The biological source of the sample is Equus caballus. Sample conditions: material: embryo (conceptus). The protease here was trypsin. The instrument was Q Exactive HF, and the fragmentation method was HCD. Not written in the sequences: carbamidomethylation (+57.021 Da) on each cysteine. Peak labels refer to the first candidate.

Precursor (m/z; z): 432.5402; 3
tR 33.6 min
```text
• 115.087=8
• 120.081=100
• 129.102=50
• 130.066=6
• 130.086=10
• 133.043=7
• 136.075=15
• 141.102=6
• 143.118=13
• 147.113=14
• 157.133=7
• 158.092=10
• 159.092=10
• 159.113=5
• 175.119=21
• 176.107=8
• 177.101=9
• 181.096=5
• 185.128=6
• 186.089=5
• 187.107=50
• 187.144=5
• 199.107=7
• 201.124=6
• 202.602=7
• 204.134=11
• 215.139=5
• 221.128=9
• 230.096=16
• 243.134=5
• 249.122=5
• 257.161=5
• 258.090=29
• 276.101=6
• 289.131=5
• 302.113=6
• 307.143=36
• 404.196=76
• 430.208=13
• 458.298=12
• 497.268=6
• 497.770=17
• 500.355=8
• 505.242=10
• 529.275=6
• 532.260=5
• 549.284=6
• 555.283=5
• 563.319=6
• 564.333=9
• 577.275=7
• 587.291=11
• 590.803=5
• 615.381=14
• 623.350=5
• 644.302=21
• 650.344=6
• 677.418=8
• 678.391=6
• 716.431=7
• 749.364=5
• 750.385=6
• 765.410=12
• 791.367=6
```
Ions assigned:
147.113: y1 +K
307.143: y2 +C
404.196: y3 +P
202.602: y3++
505.242: y4 +T
529.275: b4
644.302: b5 +D
791.367: b6 +F
129.102: y1-H2O
130.086: y1-NH3
289.131: y2-H2O
532.260: y8-H2O++
187.107: a2
181.096: int(TP-H2O)
199.107: int(TP)
221.128: int(FT-CO)
230.096: int(PC-CO)
249.122: int(FT)
258.090: int(PC)
302.113: int(WD)
430.208: int(KWD)
577.275: int(KWDF)
120.081: immonium F
133.043: immonium C(cam)
159.092: immonium W
Assignment: DVKWDFTPCK (prob. 99%)
Mods: only the fixed ones; Molecular formula: C59H86N14O17S; Error: -2.2 ppm; Matched intensity: 62%; Cleavages seen: 6 of 9; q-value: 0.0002; Protein: V-type proton ATPase catalytic subunit A (ATP6V1A, F6YBT5); Location: 123-132; Order not shown by the fragments: D1-W4